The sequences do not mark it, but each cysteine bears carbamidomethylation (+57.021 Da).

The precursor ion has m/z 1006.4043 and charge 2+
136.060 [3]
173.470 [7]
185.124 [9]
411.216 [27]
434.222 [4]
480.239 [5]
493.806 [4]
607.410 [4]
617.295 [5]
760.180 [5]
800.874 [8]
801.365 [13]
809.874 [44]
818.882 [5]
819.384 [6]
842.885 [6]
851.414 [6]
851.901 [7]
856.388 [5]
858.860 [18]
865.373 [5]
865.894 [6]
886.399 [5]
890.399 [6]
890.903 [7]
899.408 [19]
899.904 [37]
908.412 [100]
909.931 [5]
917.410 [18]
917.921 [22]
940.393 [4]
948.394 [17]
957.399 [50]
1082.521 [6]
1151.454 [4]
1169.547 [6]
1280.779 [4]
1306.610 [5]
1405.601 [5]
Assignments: y1 at 185.124, y3 at 411.216, y4-H3PO4 at 480.239, y5-H3PO4 at 617.295, y13-H2O 2+ at 801.365, y14-H3PO4 2+ at 809.874, y14 2+ at 858.860, b15-H3PO4 2+ at 865.373, y15-H2O 2+ at 940.393, p-H3PO4 2+ at 957.399, y9-H3PO4 at 1082.521, b10-H2O at 1151.454, y10-H3PO4 at 1169.547, y11-H3PO4 at 1306.610
Rank 1: NT[+79.9663]PSQHSHSIQHS[+79.9663]PER[+10.0083]
Confidence: 0.95
Monoisotopic mass: 2010.7974 Da; Cleavages seen: 3 of 15; Source protein: Bcl-2-associated transcription factor 1 (BCLAF1, Q9NYF8); Location: 256-271; Taxon: Homo sapiens; Precursor neutral mass: 2010.794 Da; Stretches of unproven order: N1-T2, P3-S13, P14-E15

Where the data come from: Sample: Homo sapiens. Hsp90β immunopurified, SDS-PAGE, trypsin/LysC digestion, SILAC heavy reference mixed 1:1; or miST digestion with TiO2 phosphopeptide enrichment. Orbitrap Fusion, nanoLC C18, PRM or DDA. Measurements were performed with Orbitrap Fusion as the instrument.